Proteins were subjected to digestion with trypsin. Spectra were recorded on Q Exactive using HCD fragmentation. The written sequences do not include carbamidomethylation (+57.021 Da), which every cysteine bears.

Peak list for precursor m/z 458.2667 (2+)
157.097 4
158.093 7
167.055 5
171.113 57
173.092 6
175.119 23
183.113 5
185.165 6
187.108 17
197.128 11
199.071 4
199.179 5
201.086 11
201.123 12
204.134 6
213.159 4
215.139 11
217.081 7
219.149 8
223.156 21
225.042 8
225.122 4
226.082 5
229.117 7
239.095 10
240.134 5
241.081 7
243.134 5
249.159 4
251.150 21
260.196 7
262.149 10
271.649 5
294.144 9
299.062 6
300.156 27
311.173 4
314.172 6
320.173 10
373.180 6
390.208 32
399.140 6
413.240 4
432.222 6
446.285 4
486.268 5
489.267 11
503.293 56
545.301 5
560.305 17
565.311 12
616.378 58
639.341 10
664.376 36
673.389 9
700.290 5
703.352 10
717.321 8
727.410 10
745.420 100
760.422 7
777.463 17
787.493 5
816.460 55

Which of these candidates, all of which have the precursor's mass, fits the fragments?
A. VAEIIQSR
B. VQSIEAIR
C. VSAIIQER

Candidate A, VAEIIQSR.

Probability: 99%
Marked peaks:
* 745.420 = y6
* 616.378 = y5
* 171.113 = b2
* 503.293 = y4
* 816.460 = y7
* 390.208 = y3
* 300.156 = b3
* 175.119 = y1
* 201.086 = int AE
* 215.139 = int EI-CO
* 262.149 = y2
* 727.410 = y6-H2O
* 158.093 = y1-NH3
* 314.172 = int AEI
* 373.180 = y3-NH3
* 173.092 = int AE-CO
* 486.268 = y4-NH3
* 243.134 = int EI
* 413.240 = b4
* 225.122 = int EI-H2O